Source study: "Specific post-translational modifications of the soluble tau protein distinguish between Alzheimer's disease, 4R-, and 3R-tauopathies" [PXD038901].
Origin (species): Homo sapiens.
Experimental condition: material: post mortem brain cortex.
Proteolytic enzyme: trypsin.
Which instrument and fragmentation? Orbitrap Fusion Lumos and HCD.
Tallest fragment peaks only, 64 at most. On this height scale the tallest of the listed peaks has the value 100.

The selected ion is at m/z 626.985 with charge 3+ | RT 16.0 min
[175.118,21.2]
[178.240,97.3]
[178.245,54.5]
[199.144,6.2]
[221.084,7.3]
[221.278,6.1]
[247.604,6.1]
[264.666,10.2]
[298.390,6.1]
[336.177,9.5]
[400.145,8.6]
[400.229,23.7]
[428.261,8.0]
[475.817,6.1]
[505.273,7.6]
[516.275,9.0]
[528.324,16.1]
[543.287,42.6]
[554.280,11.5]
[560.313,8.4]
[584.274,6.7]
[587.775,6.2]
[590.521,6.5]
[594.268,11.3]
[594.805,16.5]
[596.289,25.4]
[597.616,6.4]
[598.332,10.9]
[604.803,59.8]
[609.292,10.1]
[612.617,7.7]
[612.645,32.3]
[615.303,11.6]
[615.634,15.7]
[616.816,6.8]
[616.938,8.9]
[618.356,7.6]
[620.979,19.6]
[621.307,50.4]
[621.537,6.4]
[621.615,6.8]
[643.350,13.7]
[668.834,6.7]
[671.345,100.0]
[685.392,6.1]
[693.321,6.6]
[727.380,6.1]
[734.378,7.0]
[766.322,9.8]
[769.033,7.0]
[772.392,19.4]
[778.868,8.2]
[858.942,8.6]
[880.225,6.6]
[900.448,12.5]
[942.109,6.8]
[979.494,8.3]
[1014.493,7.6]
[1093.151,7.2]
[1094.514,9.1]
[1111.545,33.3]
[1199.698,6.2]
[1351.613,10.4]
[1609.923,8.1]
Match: RGTLDQPPNQEDKPGAR (99%)
Modified residues: none | Molecular formula: C77H127N27O28 | Matched intensity: 51% | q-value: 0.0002 | Protein's organism: Homo sapiens | Observed mass: 1877.933 Da | Order not shown by the fragments: R1-L4, P14-A16
Assigned peaks: 671.345 = b6 | 604.803 = y11^2 | 621.307 = p-NH3^3 | 543.287 = b5 | 1111.545 = y10 | 596.289 = y11-NH3^2 | 400.229 = y4 | 175.118 = y1 | 620.979 = p-H2O^3 | 772.392 = y7 | 528.324 = y5 | 643.350 = y6 | 900.448 = y8 | 554.280 = b10^2 | 1351.613 = b12 | 264.666 = y5^2 | 336.177 = b6^2 | 1094.514 = y10-NH3 | 979.494 = b9 | 428.261 = b4 | 1014.493 = y9 | 668.834 = y12^2